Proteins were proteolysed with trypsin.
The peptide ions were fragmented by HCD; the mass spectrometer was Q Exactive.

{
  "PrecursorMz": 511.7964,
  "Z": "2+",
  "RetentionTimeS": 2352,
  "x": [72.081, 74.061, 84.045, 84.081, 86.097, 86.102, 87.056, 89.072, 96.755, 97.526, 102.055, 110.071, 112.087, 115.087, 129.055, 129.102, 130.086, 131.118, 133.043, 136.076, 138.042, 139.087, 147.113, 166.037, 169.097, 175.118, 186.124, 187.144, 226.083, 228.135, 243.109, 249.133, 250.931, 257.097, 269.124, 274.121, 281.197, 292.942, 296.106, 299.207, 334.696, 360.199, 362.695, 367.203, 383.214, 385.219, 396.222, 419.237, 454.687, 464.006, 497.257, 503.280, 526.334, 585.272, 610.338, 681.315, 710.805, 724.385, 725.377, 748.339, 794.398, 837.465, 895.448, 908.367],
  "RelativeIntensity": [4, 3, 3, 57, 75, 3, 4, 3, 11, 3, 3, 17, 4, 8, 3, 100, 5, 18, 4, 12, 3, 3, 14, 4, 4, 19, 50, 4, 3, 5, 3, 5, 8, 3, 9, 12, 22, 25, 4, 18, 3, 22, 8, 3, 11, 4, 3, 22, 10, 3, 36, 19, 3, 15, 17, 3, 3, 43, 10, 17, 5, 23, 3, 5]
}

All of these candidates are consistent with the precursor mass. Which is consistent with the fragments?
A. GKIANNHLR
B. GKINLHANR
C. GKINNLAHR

The answer is GKINLHANR, option B.

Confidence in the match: firm, 99%
Peak annotations: [(84.081, "imm. K-NH3"), (86.097, "imm. L/I"), (87.056, "imm. N"), (110.071, "imm. H"), (112.087, "imm. R-NH3"), (169.097, "b2-NH3"), (175.118, "y1"), (186.124, "b2"), (228.135, "internal IN"), (249.133, "y4^2"), (281.197, "b3-H2O"), (299.207, "b3"), (360.199, "y3"), (362.695, "y6^2"), (396.222, "b4-NH3"), (419.237, "y7^2"), (497.257, "y4"), (503.280, "precursor-NH3^2"), (526.334, "b5"), (610.338, "y5"), (724.385, "y6"), (837.465, "y7")]
Further peaks fit a co-eluting peptide: IC[Carbamidomethyl]YSDHAR, 2+, precursor 511.23. Ions: b2 274.121, y3 383.214, y5 585.272, y6 748.339, y7 908.367